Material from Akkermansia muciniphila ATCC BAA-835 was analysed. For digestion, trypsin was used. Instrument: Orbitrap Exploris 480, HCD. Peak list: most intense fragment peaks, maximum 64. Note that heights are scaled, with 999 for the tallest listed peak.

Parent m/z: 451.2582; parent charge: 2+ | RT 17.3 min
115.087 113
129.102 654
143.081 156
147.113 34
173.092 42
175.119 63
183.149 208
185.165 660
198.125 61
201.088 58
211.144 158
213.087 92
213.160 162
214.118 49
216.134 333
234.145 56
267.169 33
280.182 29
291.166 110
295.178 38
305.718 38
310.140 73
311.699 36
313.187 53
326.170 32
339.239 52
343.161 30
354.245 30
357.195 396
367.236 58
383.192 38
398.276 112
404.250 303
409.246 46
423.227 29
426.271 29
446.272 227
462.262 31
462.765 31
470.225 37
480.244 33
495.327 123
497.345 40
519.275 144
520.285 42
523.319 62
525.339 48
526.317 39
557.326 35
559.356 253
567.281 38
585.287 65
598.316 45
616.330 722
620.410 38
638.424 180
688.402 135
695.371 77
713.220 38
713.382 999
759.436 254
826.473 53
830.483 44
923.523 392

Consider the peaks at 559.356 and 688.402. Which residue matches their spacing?
The residue matching the gap of 129.046 is glutamate (E), residue mass 129.043.

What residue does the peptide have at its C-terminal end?
Arginine (R)

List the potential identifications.
AAAELGTLR
Certainty: confident, 99%

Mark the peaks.
115.09	a2
143.08	b2
175.12	y1
214.12	b3
280.18	y5^2
343.16	b4
446.27	y4
559.36	y5
688.40	y6
759.44	y7
Looks chimeric with: LVSKPLPPDLGSK, 3+, precursor 450.94. Ions: y1 147.11, b2 213.16, y2 234.15, y3 291.17, y4 404.25, y5 519.28, b5 525.34, y6 616.33, b6 638.42, y7 713.38, y9 923.52